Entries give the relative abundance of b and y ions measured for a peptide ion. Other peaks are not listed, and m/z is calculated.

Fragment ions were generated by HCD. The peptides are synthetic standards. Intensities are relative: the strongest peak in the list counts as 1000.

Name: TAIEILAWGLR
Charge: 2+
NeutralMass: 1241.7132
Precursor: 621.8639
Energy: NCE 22
data:
  173.092: 470  # b2
  175.119: 130  # y1
  286.176: 390  # b3
  288.203: 120  # y2
  345.224: 550  # y3
  414.758: 30  # y7++
  415.219: 610  # b4
  479.279: 20  # y8++
  528.303: 550  # b5
  531.304: 720  # y4
  535.821: 620  # y9++
  571.340: 20  # y10++
  602.341: 990  # y5
  641.387: 320  # b6
  712.424: 270  # b7
  715.425: 1000  # y6
  828.509: 610  # y7
  898.503: 120  # b8
  955.525: 50  # b9
  957.552: 770  # y8
  1068.609: 30  # b10
  1070.636: 290  # y9

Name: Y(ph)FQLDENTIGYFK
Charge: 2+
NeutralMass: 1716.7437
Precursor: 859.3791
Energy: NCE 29
data:
  147.113: 250  # y1
  294.181: 400  # y2
  391.105: 610  # b2
  457.245: 70  # y3
  514.266: 810  # y4
  519.164: 590  # b3
  627.350: 220  # y5
  632.248: 70  # b4
  728.398: 160  # y6
  842.441: 200  # y7
  971.483: 390  # y8
  1086.510: 1000  # y9
  1199.594: 930  # y10
  1327.653: 200  # y11

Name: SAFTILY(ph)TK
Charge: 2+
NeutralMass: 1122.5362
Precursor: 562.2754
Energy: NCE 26
data:
  147.113: 20  # y1
  159.076: 240  # b2
  248.160: 70  # y2
  306.145: 210  # b3
  359.183: 40  # y5++
  407.193: 200  # b4
  409.707: 20  # y6++
  483.241: 300  # y7++
  491.190: 380  # y3
  520.277: 60  # b5
  604.274: 1000  # y4
  633.361: 10  # b6
  717.358: 780  # y5
  818.406: 860  # y6
  965.474: 350  # y7

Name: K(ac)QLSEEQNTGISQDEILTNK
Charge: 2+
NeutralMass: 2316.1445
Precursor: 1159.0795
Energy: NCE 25
data:
  147.113: 30  # y1
  261.156: 210  # y2
  299.171: 540  # b2
  362.203: 490  # y3
  412.255: 420  # b3
  475.287: 550  # y4
  499.287: 120  # b4
  588.372: 150  # y5
  628.330: 150  # b5
  717.414: 130  # y6
  757.373: 180  # b6
  832.441: 210  # y7
  865.397: 20  # b15++
  885.431: 200  # b7
  921.939: 20  # b16++
  960.500: 150  # y8
  999.474: 170  # b8
  1009.997: 140  # y18++
  1047.532: 1000  # y9
  1074.027: 20  # y19++
  1100.522: 190  # b9
  1157.543: 80  # b10
  1160.616: 90  # y10
  1217.637: 520  # y11
  1270.627: 330  # b11
  1318.685: 300  # y12
  1357.659: 20  # b12
  1432.728: 310  # y13
  1485.718: 20  # b13
  1560.786: 160  # y14
  1689.829: 160  # y15
  1729.787: 50  # b15
  1818.872: 50  # y16
  1842.872: 70  # b16
  1905.904: 120  # y17
  1955.956: 50  # b17

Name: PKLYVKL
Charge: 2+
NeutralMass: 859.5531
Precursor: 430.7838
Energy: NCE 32
data:
  132.102: 320  # y1
  226.155: 700  # b2
  260.197: 1000  # y2
  339.239: 350  # b3
  359.265: 280  # y3
  365.237: 140  # b6++
  382.257: 120  # y6++
  502.302: 310  # b4
  522.329: 360  # y4
  601.371: 380  # b5
  635.413: 530  # y5
  729.466: 50  # b6
  763.508: 420  # y6

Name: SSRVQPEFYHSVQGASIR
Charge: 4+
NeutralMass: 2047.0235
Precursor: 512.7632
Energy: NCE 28
data:
  175.071: 50  # b2
  175.119: 100  # y1
  215.624: 10  # b4++
  223.640: 10  # y4++
  279.653: 280  # b5++
  288.203: 60  # y2
  316.180: 10  # y6++
  328.180: 130  # b6++
  331.172: 120  # b3
  375.235: 330  # y3
  392.701: 140  # b7++
  430.241: 220  # b4
  446.272: 90  # y4
  477.759: 340  # y9++
  497.584: 410  # y13+++
  503.294: 670  # y5
  534.927: 10  # b14+++
  558.299: 1000  # b5
  559.291: 380  # y10++
  616.296: 90  # b10++
  625.327: 100  # y16+++
  631.352: 340  # y6
  632.825: 640  # y11++
  654.338: 110  # y17+++
  655.352: 10  # b6
  659.812: 120  # b11++
  697.347: 180  # y12++
  709.347: 80  # b12++
  730.421: 160  # y7
  745.873: 870  # y13++
  773.376: 20  # b13++
  784.395: 100  # b7
  801.887: 100  # b14++
  817.453: 350  # y8
  837.405: 40  # b15++
  954.512: 150  # y9
  1117.575: 30  # y10

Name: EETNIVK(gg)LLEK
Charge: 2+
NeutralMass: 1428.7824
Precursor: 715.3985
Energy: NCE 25
data:
  147.113: 120  # y1
  259.092: 160  # b2
  276.155: 190  # y2
  360.140: 60  # b3
  389.239: 160  # y3
  474.183: 110  # b4
  478.811: 20  # y7++
  502.324: 260  # y4
  535.832: 60  # y8++
  586.356: 360  # y9++
  587.267: 210  # b5
  650.877: 30  # y10++
  686.336: 80  # b6
  744.461: 510  # y5
  843.530: 1000  # y6
  928.473: 50  # b7
  956.614: 240  # y7
  1041.557: 40  # b8
  1070.657: 210  # y8
  1154.642: 70  # b9
  1171.704: 190  # y9
  1283.684: 50  # b10

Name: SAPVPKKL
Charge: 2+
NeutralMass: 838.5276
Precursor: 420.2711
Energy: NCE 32
data:
  132.102: 50  # y1
  159.076: 150  # b2
  243.176: 40  # y4++
  256.129: 40  # b3
  260.197: 280  # y2
  341.237: 310  # y6++
  376.755: 30  # y7++
  388.292: 60  # y3
  452.250: 10  # b5
  485.345: 1000  # y4
  584.413: 80  # y5
  681.466: 150  # y6

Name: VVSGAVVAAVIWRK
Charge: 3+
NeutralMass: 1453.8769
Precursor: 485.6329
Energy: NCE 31
data:
  147.113: 210  # y1
  199.144: 390  # b2
  286.176: 30  # b3
  303.214: 60  # y2
  386.745: 50  # y6++
  414.235: 270  # b5
  422.264: 70  # y7++
  471.798: 190  # y8++
  489.293: 160  # y3
  513.303: 50  # b6
  521.332: 160  # y9++
  556.851: 80  # y10++
  585.361: 150  # y11++
  602.377: 300  # y4
  628.877: 1000  # y12++
  678.411: 170  # y13++
  701.446: 270  # y5
  772.483: 480  # y6
  843.520: 750  # y7
  942.588: 550  # y8
  1041.657: 80  # y9

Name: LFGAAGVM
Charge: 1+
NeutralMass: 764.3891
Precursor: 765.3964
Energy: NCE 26
data:
  150.058: 30  # y1
  249.127: 30  # y2
  261.160: 30  # b2
  318.181: 80  # b3
  377.185: 140  # y4
  389.218: 140  # b4
  448.222: 40  # y5
  460.255: 310  # b5
  505.244: 180  # y6
  517.277: 290  # b6
  616.345: 1000  # b7
  652.312: 40  # y7

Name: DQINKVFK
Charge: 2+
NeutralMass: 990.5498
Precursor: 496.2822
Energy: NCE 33
data:
  147.113: 611  # y1
  244.093: 1000  # b2
  294.181: 500  # y2
  357.177: 56  # b3
  374.739: 28  # y6++
  393.250: 153  # y3
  438.769: 208  # y7++
  471.220: 28  # b4
  521.345: 97  # y4
  599.315: 42  # b5
  635.388: 403  # y5
  698.383: 153  # b6
  748.472: 583  # y6
  845.452: 83  # b7
  876.530: 28  # y7

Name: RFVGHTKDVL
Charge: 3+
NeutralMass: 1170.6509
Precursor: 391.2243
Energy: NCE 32
data:
  132.102: 640  # y1
  231.170: 20  # y2
  299.166: 180  # b5++
  304.177: 230  # b2
  349.690: 110  # b6++
  356.703: 20  # y6++
  385.214: 60  # y7++
  403.245: 120  # b3
  413.738: 220  # b7++
  434.748: 80  # y8++
  460.267: 780  # b4
  471.251: 1000  # b8++
  474.292: 40  # y4
  520.785: 210  # b9++
  575.340: 70  # y5
  597.326: 250  # b5
  698.373: 130  # b6
  826.468: 20  # b7
  868.489: 40  # y8
  941.495: 30  # b8

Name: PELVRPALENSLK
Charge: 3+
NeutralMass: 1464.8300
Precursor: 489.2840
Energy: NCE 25
data:
  147.113: 105  # y1
  227.103: 211  # b2
  560.311: 53  # b10++
  563.833: 158  # y10++
  603.828: 105  # b11++
  620.375: 1000  # y11++
  684.896: 842  # y12++